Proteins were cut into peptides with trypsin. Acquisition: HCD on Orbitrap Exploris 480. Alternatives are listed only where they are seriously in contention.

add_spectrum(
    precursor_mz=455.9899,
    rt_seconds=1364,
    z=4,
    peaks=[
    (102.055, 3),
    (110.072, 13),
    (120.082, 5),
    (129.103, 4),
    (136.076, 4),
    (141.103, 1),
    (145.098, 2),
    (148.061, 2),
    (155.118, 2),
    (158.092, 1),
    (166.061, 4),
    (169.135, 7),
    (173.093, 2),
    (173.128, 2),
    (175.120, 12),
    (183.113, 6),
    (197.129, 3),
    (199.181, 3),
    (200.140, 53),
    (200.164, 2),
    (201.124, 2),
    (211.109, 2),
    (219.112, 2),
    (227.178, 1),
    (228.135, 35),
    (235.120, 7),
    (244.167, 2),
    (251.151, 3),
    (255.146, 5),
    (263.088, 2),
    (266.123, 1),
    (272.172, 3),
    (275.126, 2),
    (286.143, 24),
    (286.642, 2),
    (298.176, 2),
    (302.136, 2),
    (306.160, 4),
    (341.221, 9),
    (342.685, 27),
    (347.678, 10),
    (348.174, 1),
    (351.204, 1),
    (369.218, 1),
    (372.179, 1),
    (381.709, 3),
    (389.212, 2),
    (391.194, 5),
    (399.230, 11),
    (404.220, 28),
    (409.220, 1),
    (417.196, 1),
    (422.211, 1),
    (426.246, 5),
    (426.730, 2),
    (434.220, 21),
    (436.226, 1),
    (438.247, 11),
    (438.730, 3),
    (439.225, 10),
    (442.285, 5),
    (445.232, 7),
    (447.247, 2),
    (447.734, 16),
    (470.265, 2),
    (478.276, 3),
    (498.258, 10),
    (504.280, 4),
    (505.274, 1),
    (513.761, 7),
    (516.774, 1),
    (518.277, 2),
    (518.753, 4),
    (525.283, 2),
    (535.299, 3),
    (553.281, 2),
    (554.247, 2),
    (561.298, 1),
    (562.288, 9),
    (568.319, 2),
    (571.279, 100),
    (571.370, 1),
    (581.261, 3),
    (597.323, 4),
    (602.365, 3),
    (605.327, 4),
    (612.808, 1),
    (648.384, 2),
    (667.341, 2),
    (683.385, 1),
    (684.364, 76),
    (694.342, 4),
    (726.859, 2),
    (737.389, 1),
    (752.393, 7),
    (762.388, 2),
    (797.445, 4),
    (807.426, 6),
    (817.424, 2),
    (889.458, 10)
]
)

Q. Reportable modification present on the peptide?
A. None.

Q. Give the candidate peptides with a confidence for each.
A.
- PVTAEVTPHHFTLTDR - confident

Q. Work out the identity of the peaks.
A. imm(E) 102.06 | imm(H) 110.07 | imm(F) 120.08 | y1-NH3 158.09 | a2 169.14 | y1 175.12 | b2 197.13 | b3 298.18 | a4 341.22 | b4-H2O 351.20 | b4 369.22 | y3 391.19 | y7-H2O++ 436.23 | y7++ 445.23 | a5 470.27 | b5 498.26 | y4 504.28 | y8++ 513.76 | y9-H2O++ 553.28 | y9++ 562.29 | b6 597.32 | y5 605.33 | y10++ 612.81 | y6 752.39 | y13++ 762.39 | y7 889.46